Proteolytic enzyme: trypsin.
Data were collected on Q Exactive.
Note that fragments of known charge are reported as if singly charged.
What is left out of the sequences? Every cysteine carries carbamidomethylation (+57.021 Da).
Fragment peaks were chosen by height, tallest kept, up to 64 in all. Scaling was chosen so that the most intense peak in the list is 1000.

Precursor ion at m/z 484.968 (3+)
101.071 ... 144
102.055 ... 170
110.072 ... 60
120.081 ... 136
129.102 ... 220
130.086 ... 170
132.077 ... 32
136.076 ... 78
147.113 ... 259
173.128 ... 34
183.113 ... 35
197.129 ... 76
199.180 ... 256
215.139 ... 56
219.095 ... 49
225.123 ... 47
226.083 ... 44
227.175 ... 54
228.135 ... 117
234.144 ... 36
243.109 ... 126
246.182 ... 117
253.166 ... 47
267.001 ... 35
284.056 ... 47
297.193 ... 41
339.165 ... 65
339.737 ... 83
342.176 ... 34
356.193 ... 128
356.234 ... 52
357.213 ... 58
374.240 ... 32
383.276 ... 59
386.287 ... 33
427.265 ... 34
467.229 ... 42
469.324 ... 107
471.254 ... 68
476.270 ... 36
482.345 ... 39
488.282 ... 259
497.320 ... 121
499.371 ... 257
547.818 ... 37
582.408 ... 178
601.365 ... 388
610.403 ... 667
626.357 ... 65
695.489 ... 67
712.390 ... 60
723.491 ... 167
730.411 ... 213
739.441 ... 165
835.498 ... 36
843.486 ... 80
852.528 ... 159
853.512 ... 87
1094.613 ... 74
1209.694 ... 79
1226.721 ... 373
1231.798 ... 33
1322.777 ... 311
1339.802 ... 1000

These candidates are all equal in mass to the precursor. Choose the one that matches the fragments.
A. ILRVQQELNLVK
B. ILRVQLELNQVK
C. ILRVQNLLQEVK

(B)
b and y ions that find a matching peak: 11 for A, 15 for B and 9 for C.

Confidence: 0.99
Marked peaks:
m/z 101.071: Imm-Q
m/z 102.055: Imm-E
m/z 129.102: y1-H2O
m/z 130.086: y1-NH3
m/z 147.113: y1
m/z 199.180: a2
m/z 227.175: b2
m/z 228.135: internal VQ
m/z 243.109: internal NQ
m/z 246.182: y2
m/z 297.193: b5-NH3^2
m/z 342.176: internal NQV
m/z 356.193: internal LNQ
m/z 357.213: y3-NH3
m/z 374.240: y3
m/z 383.276: b3
m/z 471.254: y4-NH3
m/z 482.345: b4
m/z 488.282: y4
m/z 497.320: internal LRVQ
m/z 582.408: a5
m/z 601.365: y5
m/z 610.403: b5
m/z 695.489: a6
m/z 723.491: b6
m/z 730.411: y6
m/z 835.498: b7-NH3
m/z 843.486: y7
m/z 852.528: b7
m/z 1209.694: y10-NH3
m/z 1226.721: y10
m/z 1322.777: y11-NH3
m/z 1339.802: y11